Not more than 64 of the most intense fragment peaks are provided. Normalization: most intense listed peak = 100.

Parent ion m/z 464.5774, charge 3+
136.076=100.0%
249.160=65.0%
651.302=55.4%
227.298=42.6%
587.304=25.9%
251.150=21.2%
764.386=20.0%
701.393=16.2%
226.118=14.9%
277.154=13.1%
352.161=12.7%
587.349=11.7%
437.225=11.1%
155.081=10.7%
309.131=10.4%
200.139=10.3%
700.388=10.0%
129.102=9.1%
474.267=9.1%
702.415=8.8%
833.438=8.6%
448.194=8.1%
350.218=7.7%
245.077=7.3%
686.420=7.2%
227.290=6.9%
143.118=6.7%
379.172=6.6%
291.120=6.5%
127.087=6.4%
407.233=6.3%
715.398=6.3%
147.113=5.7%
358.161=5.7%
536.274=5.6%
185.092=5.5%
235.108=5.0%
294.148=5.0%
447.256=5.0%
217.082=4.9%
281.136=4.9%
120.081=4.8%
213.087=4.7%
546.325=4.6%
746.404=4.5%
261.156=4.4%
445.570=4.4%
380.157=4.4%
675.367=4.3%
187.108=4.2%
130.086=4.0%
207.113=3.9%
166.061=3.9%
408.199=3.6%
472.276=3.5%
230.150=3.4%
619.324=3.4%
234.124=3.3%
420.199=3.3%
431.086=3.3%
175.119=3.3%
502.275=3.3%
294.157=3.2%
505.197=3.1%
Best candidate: GPAYGLSAEVK(cm)NK
Probability: 75%
Not ruled out: none close
Observed mass: 1390.710 Da
Labelled peaks: 127.087 = a2, 129.102 = y1-H2O, 130.086 = y1-NH3, 136.076 = imm. Y, 147.113 = y1, 155.081 = b2, 226.118 = b3, 261.156 = y2, 445.570 = y12³⁺, 447.256 = y3, 502.275 = y9²⁺, 546.325 = y4, 619.324 = y11²⁺, 675.367 = y5, 746.404 = y6, 833.438 = y7

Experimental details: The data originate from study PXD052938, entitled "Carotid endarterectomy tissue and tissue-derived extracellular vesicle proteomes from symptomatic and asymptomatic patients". Sample from Homo sapiens. Cleaved with trypsin. Instrument: Orbitrap Exploris 480; fragmentation: HCD.